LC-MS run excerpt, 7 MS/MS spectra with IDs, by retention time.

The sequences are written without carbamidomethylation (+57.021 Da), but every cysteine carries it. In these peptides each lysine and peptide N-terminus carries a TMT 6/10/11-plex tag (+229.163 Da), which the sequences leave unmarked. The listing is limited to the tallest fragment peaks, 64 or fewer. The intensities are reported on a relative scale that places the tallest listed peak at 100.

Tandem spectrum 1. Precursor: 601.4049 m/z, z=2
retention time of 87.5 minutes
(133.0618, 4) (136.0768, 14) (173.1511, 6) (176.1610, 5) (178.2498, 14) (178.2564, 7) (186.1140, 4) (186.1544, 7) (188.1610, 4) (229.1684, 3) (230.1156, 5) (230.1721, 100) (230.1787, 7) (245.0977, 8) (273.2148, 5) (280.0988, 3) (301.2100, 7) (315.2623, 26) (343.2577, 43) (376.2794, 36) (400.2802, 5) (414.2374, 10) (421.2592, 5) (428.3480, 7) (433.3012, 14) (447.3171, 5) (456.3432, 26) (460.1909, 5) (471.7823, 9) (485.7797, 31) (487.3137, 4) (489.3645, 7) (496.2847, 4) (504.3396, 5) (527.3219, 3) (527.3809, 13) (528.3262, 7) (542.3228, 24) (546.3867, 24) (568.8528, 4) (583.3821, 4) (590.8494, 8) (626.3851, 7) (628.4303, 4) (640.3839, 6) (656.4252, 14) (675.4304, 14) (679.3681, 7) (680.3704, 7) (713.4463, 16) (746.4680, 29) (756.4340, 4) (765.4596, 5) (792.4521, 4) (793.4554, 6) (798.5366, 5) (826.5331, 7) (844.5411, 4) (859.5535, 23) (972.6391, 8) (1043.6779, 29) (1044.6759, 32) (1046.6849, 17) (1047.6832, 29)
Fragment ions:
- y1 +K, 376.2794
- y2 +L, 489.3645
- y3 +G, 546.3867
- y4 +E, 675.4304
- y5 +A, 746.4680
- y6 +I, 859.5535
- b1 +L, 343.2577
- b2 +I, 456.3432
- b3 +A, 527.3809
- b4 +E, 656.4252
- b5 +G, 713.4463
- b6 +L, 826.5331
- a1, 315.2623
- a2, 428.3480
- a4, 628.4303
- a6, 798.5366
- cleaved tag, 230.1721
Interpretation: LIAEGLK
Confidence in the match: 99%
Modified residues: only the fixed ones; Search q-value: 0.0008; Protein match: 6,7-dimethyl-8-ribityllumazine synthase (ribH, B8FXB6)

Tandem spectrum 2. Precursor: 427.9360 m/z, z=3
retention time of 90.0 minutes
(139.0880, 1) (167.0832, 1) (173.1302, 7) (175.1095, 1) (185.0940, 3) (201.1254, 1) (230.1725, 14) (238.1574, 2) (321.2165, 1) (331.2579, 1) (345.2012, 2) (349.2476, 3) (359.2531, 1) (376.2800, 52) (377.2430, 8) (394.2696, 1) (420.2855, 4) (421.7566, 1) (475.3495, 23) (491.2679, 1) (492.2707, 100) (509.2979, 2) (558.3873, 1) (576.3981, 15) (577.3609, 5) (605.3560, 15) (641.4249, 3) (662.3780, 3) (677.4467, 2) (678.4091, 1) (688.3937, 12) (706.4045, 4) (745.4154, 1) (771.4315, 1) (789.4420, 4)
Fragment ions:
- y1 +K, 376.2800
- y2 +V, 475.3495
- y3 +T, 576.3981
- y4 +T, 677.4467
- b1 +F, 377.2430
- b2 +D, 492.2707
- b3 +I, 605.3560
- b4 +T, 706.4045
- y1-NH3, 359.2531
- y3-H2O, 558.3873
- b4-H2O, 688.3937
- b5-H2O, 789.4420
- a1, 349.2476
- a3, 577.3609
- a4, 678.4091
- internal TV-CO, 173.1302
- internal TV, 201.1254
- cleaved tag, 230.1725
Interpretation: FDITTVK
Confidence in the match: 99%
Modified residues: only the fixed ones; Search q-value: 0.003; Protein match: Pyruvate:ferredoxin oxidoreductase (Dhaf_0054, B8FY18)

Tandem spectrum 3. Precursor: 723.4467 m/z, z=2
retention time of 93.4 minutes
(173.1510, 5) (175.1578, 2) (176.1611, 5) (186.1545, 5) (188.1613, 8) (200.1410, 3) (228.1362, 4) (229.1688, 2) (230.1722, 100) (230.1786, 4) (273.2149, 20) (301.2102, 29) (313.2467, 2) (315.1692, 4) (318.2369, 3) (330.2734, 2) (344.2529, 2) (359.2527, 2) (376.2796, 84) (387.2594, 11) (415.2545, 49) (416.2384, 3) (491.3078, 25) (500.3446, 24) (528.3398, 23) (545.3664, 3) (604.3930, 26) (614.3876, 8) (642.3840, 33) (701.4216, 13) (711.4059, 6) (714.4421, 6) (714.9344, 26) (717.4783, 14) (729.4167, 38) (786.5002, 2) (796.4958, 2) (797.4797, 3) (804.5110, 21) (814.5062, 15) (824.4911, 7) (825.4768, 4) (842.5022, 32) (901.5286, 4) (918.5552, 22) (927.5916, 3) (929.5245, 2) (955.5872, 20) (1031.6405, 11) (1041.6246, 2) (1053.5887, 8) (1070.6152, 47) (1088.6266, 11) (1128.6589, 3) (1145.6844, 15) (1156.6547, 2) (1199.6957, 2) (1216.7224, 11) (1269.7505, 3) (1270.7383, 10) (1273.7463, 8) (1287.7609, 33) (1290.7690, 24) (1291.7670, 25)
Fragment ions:
- y1 +K, 376.2796
- y2 +D, 491.3078
- y3 +L, 604.3930
- y4 +L, 717.4783
- y5 +S, 804.5110
- y6 +N, 918.5552
- y7 +L, 1031.6405
- y8 +N, 1145.6844
- b1 +A, 301.2102
- b2 +N, 415.2545
- b3 +L, 528.3398
- b4 +N, 642.3840
- b5 +S, 729.4167
- b6 +L, 842.5022
- b7 +L, 955.5872
- b8 +D, 1070.6152
- y1-NH3, 359.2527
- y5-H2O, 786.5002
- y6-NH3, 901.5286
- y8-NH3, 1128.6589
- b5-H2O, 711.4059
- b6-H2O, 824.4911
- b6-NH3, 825.4768
- b8-NH3, 1053.5887
- a1, 273.2149
- a2, 387.2594
- a3, 500.3446
- a4, 614.3876
- a5, 701.4216
- a6, 814.5062
- a7, 927.5916
- parent-H2O++, 714.4421
- parent-NH3++, 714.9344
- internal NL-CO, 200.1410
- internal NL, 228.1362
- internal LNS, 315.1692
- cleaved tag, 230.1722
Interpretation: ANLNSLLDK
Confidence in the match: 99%
Modified residues: only the fixed ones; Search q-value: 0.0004; Protein match: Phage shock protein A, PspA (Dhaf_3317, B8G2I5)

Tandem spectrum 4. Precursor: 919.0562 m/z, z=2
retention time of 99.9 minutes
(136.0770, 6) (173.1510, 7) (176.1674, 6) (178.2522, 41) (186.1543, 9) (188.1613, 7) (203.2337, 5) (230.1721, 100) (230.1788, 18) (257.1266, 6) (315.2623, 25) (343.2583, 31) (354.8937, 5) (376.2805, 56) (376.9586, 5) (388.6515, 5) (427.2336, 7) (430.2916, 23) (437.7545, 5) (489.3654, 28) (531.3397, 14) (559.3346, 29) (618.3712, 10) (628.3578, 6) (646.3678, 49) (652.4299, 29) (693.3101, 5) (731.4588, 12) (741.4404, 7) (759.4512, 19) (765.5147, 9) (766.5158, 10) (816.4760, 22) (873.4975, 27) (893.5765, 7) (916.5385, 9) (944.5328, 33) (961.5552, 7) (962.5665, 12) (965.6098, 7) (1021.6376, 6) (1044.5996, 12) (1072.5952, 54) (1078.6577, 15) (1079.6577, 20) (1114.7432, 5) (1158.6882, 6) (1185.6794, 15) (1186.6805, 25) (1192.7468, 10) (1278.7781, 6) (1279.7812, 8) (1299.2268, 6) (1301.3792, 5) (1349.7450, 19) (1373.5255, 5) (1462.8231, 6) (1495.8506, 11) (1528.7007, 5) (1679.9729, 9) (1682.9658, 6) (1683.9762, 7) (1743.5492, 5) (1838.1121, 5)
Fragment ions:
- y1 +K, 376.2805
- y2 +L, 489.3654
- y3 +Y, 652.4299
- y4 +I, 765.5147
- y5 +Q, 893.5765
- y7 +GA, 1021.6376
- y8 +G, 1078.6577
- y10 +SL, 1278.7781
- b1 +L, 343.2583
- b2 +S, 430.2916
- b3 +E, 559.3346
- b4 +S, 646.3678
- b5 +L, 759.4512
- b6 +G, 816.4760
- b7 +G, 873.4975
- b8 +A, 944.5328
- b9 +Q, 1072.5952
- b10 +I, 1185.6794
- b4-H2O, 628.3578
- b5-H2O, 741.4404
- a1, 315.2623
- a3, 531.3397
- a4, 618.3712
- a5, 731.4588
- a8, 916.5385
- a9, 1044.5996
- internal GAQ, 257.1266
- imm Y, 136.0770
- cleaved tag, 230.1721
- y8 13C, 1079.6577
- y10 13C, 1279.7812
Interpretation: LSESLGGAQIYLK
Confidence in the match: 99%
Modified residues: only the fixed ones; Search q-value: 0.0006; Protein match: Tryptophan synthase beta chain (trpB, B8FVH6)

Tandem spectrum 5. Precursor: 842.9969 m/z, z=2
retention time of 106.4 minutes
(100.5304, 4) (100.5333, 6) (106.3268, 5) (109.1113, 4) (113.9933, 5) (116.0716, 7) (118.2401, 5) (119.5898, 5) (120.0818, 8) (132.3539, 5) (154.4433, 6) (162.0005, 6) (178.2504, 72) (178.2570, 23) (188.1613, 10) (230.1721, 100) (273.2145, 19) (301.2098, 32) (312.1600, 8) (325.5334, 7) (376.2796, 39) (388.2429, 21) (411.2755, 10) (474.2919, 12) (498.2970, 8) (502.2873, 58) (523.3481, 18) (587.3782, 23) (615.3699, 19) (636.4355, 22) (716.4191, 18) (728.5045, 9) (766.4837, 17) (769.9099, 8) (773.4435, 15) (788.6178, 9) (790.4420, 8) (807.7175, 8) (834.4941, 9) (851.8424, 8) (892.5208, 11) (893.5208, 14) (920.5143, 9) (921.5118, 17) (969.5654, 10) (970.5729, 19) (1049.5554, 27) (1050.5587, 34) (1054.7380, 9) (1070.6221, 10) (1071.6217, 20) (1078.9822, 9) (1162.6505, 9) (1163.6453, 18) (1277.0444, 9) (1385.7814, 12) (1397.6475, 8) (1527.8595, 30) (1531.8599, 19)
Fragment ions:
- y1 +K, 376.2796
- y2 +F, 523.3481
- y3 +L, 636.4355
- y6 +GFE, 969.5654
- y7 +T, 1070.6221
- b1 +A, 301.2098
- b2 +S, 388.2429
- b3 +N, 502.2873
- b4 +I, 615.3699
- b5 +T, 716.4191
- b6 +G, 773.4435
- b7 +F, 920.5143
- b8 +E, 1049.5554
- b9 +L, 1162.6505
- a1, 273.2145
- a3, 474.2919
- a4, 587.3782
- a7, 892.5208
- imm F, 120.0818
- cleaved tag, 230.1721
- b8 13C, 1050.5587
Interpretation: ASNITGFELFK
Confidence in the match: 99%
Modified residues: only the fixed ones; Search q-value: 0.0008; Protein match: Transcriptional regulator, Crp/Fnr family (Dhaf_2762, B8FWH5)

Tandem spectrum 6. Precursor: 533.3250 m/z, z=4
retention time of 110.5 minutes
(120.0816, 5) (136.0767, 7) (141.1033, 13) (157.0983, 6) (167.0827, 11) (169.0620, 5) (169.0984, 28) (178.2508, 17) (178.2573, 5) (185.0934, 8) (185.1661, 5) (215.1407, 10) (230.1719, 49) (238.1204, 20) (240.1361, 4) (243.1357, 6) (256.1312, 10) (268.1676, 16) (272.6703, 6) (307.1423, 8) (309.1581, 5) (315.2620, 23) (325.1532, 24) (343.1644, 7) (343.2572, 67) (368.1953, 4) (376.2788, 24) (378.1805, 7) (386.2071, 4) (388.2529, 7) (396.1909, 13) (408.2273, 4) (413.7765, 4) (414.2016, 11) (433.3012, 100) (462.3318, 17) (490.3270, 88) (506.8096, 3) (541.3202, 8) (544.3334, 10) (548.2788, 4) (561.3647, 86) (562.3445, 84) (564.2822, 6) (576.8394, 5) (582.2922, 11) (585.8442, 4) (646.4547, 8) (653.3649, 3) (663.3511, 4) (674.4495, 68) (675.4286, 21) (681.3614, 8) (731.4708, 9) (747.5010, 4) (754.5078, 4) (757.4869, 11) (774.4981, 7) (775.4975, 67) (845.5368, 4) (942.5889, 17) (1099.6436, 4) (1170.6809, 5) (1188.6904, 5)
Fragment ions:
- y1 +K, 376.2788
- y2 +G, 433.3012
- y3 +E, 562.3445
- y4 +I, 675.4286
- y5 +V, 774.4981
- y6 +A, 845.5368
- y7 +P, 942.5889
- b1 +I, 343.2572
- b2 +F, 490.3270
- b3 +A, 561.3647
- b4 +L, 674.4495
- b5 +T, 775.4975
- b10, 1188.6904
- y3-H2O, 544.3334
- y3-H2O++, 272.6703
- b5-H2O, 757.4869
- b9-H2O, 1099.6436
- b10-H2O, 1170.6809
- a1, 315.2620
- a2, 462.3318
- a4, 646.4547
- a5, 747.5010
- internal AP-CO, 141.1033
- internal PS-CO, 157.0983
- internal PS-H2O, 167.0827
- internal AP, 169.0984
- internal PS, 185.0934
- internal LT, 215.1407
- internal PSA-H2O, 238.1204
- internal APA, 240.1361
- internal IE, 243.1357
- internal PSA, 256.1312
- internal PAV, 268.1676
- internal PSAS, 343.1644
- internal PSASA, 414.2016
- imm F, 120.0816
- cleaved tag, 230.1719
Interpretation: IFALTPSASAPAVIEGK
Confidence in the match: 99%
Modified residues: only the fixed ones; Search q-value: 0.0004; Protein match: Extracellular ligand-binding receptor (Dhaf_4926, B8G0I4)

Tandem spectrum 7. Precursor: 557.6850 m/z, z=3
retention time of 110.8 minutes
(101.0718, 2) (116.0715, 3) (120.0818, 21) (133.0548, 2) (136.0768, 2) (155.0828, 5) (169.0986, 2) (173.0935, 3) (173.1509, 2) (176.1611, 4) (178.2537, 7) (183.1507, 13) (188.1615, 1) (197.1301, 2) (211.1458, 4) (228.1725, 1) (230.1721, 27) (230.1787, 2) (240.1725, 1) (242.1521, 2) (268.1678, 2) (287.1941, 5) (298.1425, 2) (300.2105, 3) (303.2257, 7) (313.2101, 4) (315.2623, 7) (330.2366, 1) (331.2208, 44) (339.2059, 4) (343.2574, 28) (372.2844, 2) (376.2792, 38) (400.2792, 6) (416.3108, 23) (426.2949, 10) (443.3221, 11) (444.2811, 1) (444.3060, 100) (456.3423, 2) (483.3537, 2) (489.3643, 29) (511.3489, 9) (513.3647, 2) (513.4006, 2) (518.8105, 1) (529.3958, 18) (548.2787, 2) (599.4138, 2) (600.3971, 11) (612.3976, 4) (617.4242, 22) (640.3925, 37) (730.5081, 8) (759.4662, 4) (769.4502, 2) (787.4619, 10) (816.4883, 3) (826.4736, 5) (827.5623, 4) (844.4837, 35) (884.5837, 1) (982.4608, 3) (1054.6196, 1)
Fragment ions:
- y1 +K, 376.2792
- y2 +L, 489.3643
- y3 +Q, 617.4242
- y4 +L, 730.5081
- y5 +P, 827.5623
- y6 +G, 884.5837
- b1 +L, 343.2574
- b3 +PA, 511.3489
- b4 +E, 640.3925
- b5 +F, 787.4619
- b6 +G, 844.4837
- b8 +PL, 1054.6196
- y3-H2O, 599.4138
- y3-NH3, 600.3971
- b5-H2O, 769.4502
- b6-H2O, 826.4736
- a1, 315.2623
- a3, 483.3537
- a4, 612.3976
- a5, 759.4662
- a6, 816.4883
- internal GP, 155.0828
- internal PA, 169.0986
- internal PL-CO, 183.1507
- internal PL, 211.1458
- internal LQ, 242.1521
- internal GPL, 268.1678
- internal PAE, 298.1425
- internal PLQ, 339.2059
- imm Q, 101.0718
- imm F, 120.0818
- cleaved tag, 230.1721
Interpretation: LPAEFGPLQLK
Confidence in the match: 99%
Modified residues: only the fixed ones; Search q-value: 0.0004; Protein match: Cobalamin B12-binding domain protein (Dhaf_0195, B8FZI0)

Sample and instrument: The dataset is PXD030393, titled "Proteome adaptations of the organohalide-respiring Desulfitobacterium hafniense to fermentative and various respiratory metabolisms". Sample organism: Desulfitobacterium hafniense DCB-2. Experimental condition: strain: DCB-2; material: cells; extract: OFF-Gel peptide fraction; fraction: 06. Digestion enzyme: trypsin. Acquisition details: instrument Orbitrap Fusion Lumos, fragmentation HCD.